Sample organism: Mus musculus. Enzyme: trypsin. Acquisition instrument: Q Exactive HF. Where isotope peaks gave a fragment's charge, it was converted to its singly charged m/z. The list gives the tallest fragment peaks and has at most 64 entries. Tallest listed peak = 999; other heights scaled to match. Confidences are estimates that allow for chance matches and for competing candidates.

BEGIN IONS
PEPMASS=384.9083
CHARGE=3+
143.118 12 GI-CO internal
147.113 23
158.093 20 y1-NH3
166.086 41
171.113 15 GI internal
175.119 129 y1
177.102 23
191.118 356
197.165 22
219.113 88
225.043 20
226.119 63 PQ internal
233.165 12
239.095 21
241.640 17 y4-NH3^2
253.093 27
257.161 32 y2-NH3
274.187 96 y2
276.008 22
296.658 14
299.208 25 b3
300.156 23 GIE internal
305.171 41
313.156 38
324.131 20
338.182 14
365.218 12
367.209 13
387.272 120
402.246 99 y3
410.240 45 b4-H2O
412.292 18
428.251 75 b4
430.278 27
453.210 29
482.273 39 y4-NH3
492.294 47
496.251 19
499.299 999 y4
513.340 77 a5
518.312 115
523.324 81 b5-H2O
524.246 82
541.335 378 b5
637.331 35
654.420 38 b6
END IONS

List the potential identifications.
KGIELIPQVR
Estimated probability: 99%
Other possibilities: none found

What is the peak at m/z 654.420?
m/z 654.420 is identified as b6, representing the first 6 residues (KGIELI), charge 1+.